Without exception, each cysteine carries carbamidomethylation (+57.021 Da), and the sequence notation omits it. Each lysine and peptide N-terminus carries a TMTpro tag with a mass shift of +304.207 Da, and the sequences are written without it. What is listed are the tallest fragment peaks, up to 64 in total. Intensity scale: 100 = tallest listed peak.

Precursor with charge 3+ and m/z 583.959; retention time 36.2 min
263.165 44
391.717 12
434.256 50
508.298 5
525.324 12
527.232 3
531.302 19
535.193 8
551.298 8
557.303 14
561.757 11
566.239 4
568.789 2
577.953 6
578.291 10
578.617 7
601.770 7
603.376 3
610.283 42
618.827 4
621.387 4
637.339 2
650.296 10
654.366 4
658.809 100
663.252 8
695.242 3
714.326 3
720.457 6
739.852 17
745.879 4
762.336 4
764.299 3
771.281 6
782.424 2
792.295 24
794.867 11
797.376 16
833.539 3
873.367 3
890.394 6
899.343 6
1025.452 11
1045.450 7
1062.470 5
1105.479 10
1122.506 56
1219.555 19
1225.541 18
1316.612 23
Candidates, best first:
  EPPPY[Phospho]QEPRPR (99%)
Modifications: phosphorylation on Y5 | Calculated mass: 1748.8572 Da | Protein: Epithelial discoidin domain-containing receptor 1 (DDR1, Q08345) | Protein positions: 480-490 | Organism: Homo sapiens
What each peak is: 263.165: y4++; 391.717: y6++; 434.256: b1; 508.298: y4-NH3; 525.324: y4; 535.193: internal PPPY[Phospho]; 551.298: prec-H3PO4+++; 561.757: y8++; 577.953: prec-H2O+++; 578.291: prec-H2O+++ isotope; 601.770: y9-NH3++; 610.283: y9++; 637.339: y5-NH3; 650.296: y10-NH3++; 654.366: y5; 658.809: y10++; 663.252: internal PPPY[Phospho]Q; 695.242: internal PPY[Phospho]QE; 739.852: b9++; 782.424: y6; 792.295: internal PPPY[Phospho]QE; 1025.452: y7; 1105.479: y8-NH3; 1122.506: y8; 1219.555: y9; 1225.541: b7; 1316.612: y10

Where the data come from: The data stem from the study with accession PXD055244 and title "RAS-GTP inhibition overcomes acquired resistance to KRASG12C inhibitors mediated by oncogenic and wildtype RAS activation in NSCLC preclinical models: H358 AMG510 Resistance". The origin of the sample is Homo sapiens. The study examines how non-small cell lung cancer cells acquire resistance to the KRAS G12C inhibitor AMG510 (sotorasib). Parental and AMG510-resistant H358 cells, each untreated or treated with AMG510 in triplicate, were multiplexed with TMT. They were profiled for protein expression, global phosphorylation (IMAC) and tyrosine phosphorylation. Sample details: strain: NCI-H358; material: cells; mixed: parental and AMG510-resistant cells, untreated or AMG510-treated, 3 replicates each. The protease used was trypsin. Note that the instrument was Q Exactive.